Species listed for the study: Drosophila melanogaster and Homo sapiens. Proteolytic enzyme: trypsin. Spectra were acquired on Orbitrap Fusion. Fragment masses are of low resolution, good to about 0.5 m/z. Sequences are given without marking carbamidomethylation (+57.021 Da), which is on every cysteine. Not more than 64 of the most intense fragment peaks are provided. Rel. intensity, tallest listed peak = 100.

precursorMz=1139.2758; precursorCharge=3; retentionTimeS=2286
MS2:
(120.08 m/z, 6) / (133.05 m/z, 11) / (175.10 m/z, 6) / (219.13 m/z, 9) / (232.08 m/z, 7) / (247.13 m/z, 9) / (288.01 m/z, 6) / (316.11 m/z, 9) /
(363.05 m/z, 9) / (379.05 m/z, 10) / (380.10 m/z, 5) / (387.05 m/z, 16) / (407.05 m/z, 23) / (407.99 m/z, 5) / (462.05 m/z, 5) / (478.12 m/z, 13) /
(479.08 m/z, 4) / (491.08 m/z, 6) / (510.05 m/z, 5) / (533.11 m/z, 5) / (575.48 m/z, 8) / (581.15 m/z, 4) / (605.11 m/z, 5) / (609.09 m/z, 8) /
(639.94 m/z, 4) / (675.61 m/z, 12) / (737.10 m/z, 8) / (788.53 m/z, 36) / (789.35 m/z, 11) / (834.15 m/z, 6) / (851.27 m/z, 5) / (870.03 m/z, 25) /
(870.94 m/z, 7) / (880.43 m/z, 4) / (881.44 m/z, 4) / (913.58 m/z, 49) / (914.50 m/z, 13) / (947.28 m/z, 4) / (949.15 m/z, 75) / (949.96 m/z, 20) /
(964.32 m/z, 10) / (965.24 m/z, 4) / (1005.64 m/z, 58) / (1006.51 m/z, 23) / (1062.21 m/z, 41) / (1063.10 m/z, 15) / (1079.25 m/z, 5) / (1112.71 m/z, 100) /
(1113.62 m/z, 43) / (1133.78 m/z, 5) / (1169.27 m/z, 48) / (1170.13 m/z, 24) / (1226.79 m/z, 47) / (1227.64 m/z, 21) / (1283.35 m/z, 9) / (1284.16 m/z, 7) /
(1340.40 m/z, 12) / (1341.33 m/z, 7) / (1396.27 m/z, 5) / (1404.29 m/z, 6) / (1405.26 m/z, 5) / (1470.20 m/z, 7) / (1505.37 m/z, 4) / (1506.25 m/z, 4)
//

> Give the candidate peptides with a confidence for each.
{"VFCAMQNLDITLLASYPEAEIRPVLPSLVR": "near certain, 99%"}

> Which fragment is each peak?
175.10 [y1 +R]; 387.05 [y3 +LV]; 880.43 [y8]; 575.48 [y10++ +IR]; 639.94 [y11++ +E]; 675.61 [y12++ +A]; 788.53 [y14++ +PE]; 870.03 [y15++ +Y]; 913.58 [y16++ +S]; 949.15 [y17++ +A]; 1005.64 [y18++ +L]; 1062.21 [y19++ +L]; 1112.71 [y20++ +T]; 1169.27 [y21++ +I]; 1226.79 [y22++ +D]; 1283.35 [y23++ +L]; 1340.40 [y24++ +N]; 1404.29 [y25++ +Q]; 1505.37 [y27++ +AM]; 247.13 [b2 +VF]; 407.05 [b3 +C]; 478.12 [b4 +A]; 609.09 [b5 +M]; 737.10 [b6 +Q]; 851.27 [b7 +N]; 964.32 [b8 +L]; 1079.25 [b9 +D]; 834.15 [b7-NH3]; 947.28 [b8-NH3]; 1506.25 [b27-H2O++]; 219.13 [a2]; 379.05 [a3]; 581.15 [a5]; 120.08 [Imm-F]; 407.99 [b3 isotope]; 479.08 [b4 isotope]; 965.24 [b8 isotope]